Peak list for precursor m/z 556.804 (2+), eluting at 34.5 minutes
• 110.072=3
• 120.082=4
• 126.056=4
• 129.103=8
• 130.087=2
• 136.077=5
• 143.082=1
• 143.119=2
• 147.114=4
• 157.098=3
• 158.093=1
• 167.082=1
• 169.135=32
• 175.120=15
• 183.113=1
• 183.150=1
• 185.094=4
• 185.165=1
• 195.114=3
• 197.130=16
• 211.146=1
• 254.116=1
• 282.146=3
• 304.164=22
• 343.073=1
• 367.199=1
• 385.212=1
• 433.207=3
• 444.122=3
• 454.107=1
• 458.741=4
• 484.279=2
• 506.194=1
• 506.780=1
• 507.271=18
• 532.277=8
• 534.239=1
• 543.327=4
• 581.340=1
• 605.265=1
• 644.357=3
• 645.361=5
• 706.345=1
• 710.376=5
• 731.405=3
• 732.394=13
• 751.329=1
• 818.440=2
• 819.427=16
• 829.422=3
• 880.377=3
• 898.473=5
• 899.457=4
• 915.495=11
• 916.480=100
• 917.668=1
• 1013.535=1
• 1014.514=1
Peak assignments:
916.480	y8
169.135	a2
304.164	y2
507.271	y9++
197.130	b2
819.427	y7
175.120	y1
732.394	y6
532.277	y4
898.473	y8-H2O
645.361	y5
458.741	y8++
899.457	y8-NH3
185.094	internal PS
433.207	y3
195.114	internal PP
157.098	internal PS-CO
282.146	internal PPS
484.279	internal PSSLV
167.082	internal PS-H2O
158.093	y1-NH3
1013.535	y9
581.340	b6
385.212	internal PSSL
Top hit: VPPSSLVQ(deam)ER [almost certain]
Molecular formula: C48H81N13O17
Calculated monoisotopic mass: 1111.5873 Da
Protein's organism: Homo sapiens
Neutral mass: 1111.593 Da

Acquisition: organism=Homo sapiens. The digest was prepared with trypsin. Frag. method: HCD.